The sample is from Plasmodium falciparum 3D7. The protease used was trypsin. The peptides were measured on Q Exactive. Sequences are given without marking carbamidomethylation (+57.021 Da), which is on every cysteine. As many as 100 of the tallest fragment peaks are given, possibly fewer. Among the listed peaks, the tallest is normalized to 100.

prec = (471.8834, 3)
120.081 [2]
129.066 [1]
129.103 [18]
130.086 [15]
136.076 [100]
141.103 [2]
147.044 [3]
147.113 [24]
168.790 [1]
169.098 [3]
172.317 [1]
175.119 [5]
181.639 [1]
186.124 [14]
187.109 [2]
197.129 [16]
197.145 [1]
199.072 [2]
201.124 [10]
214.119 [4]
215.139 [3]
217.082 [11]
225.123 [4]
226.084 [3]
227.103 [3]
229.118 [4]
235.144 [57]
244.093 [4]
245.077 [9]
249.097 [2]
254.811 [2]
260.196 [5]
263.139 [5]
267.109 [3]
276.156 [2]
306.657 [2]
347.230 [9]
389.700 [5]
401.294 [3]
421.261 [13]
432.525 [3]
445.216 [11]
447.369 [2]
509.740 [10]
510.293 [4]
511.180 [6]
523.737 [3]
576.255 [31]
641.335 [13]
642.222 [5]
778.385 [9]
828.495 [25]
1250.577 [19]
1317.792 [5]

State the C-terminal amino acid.
K, that is, lysine.

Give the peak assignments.
147.113: y1, 260.196: y2, 347.230: y3, 510.293: y4, 641.335: y5, 778.385: y6, 389.700: y6(2+), 576.255: y9(2+), 1250.577: y10, 263.139: b2, 129.103: y1-H2O, 130.086: y1-NH3, 445.216: y7-H2O(2+), 509.740: y8-H2O(2+), 235.144: a2, 201.124: int. SL, 217.082: int. DE-CO, 245.077: int. DE, 249.097: int. EH-H2O, 267.109: int. EH, 511.180: int. DEEH, 136.076: immonium Y

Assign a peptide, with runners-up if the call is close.
YVDEEHMYSLK - 99%